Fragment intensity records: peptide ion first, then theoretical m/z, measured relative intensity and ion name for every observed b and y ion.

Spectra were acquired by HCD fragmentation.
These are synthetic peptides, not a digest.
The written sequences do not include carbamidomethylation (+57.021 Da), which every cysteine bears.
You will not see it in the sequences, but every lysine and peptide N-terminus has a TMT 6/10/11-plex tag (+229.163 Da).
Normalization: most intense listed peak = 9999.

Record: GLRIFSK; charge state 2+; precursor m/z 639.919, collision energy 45
{287.192, 9999} b1,
{376.276, 7568} y1,
{400.276, 7836} b2,
{463.308, 5947} y2,
{556.377, 8920} b3,
{610.376, 8647} y3,
{723.460, 5136} y4,
{816.529, 1621} b5,
{879.561, 1351} y5,
{903.561, 2973} b6

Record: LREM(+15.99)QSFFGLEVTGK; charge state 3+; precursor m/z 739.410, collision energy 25
{267.676, 500} y3++,
{314.703, 100} b3++,
{317.210, 400} y4++,
{343.254, 200} b1,
{376.276, 1200} y1,
{433.297, 5000} y2,
{452.250, 300} b5++,
{495.766, 200} b6++,
{534.345, 9301} y3,
{540.319, 300} y8++,
{569.300, 1100} b7++,
{633.413, 4799} y4,
{642.834, 2400} b8++,
{671.345, 2199} b9++,
{727.887, 4899} b10++,
{762.456, 3601} y5,
{792.408, 9999} b11++,
{841.942, 8998} b12++,
{875.540, 500} y6,
{892.466, 5000} b13++,
{920.977, 300} b14++,
{932.561, 1899} y7,
{1079.630, 500} y8,
{1137.592, 500} b7,
{1284.661, 500} b8,
{1341.682, 200} b9,
{1454.766, 400} b10

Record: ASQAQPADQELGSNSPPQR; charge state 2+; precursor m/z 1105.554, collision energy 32
{175.119, 700} y1,
{301.207, 1200} b1,
{388.239, 1400} b2,
{400.230, 600} y3,
{497.283, 3100} y4,
{516.298, 2900} b3,
{584.315, 600} y5,
{587.335, 3401} b4,
{698.358, 500} y6,
{715.394, 9999} b5,
{785.390, 700} y7,
{842.411, 1300} y8,
{883.484, 900} b7,
{955.496, 1500} y9,
{998.510, 4099} b8,
{1084.538, 600} y10,
{1126.569, 600} b9,
{1212.597, 3501} y11,
{1255.612, 600} b10,
{1327.624, 600} y12,
{1495.714, 3100} y14

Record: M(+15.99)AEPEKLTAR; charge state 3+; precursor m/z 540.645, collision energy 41
{175.119, 8700} y1,
{246.156, 1200} y2,
{347.204, 900} y3,
{377.206, 700} b1,
{409.276, 2700} y5++,
{448.243, 800} b2,
{460.288, 800} y4,
{473.798, 100} y6++,
{522.324, 9999} y7++,
{577.285, 900} b3,
{580.823, 800} b6++,
{586.845, 1600} y8++,
{622.364, 7001} y9++,
{637.365, 200} b7++,
{687.889, 300} b8++,
{817.546, 300} y5,
{946.588, 200} y6,
{1043.641, 1899} y7

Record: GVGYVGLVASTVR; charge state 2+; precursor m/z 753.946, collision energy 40
{175.119, 9999} y1,
{274.187, 1700} y2,
{287.192, 8398} b1,
{375.235, 900} y3,
{386.260, 3899} b2,
{443.282, 4799} b3,
{462.267, 1600} y4,
{533.304, 1600} y5,
{606.345, 6699} b4,
{632.373, 1000} y6,
{705.413, 2800} b5,
{745.457, 1100} y7,
{762.435, 9901} b6,
{802.478, 2800} y8,
{875.519, 6401} b7,
{901.547, 1400} y9,
{974.587, 1999} b8,
{1045.624, 900} b9,
{1064.610, 800} y10,
{1121.631, 2500} y11,
{1132.656, 400} b10,
{1220.700, 800} y12,
{1233.704, 200} b11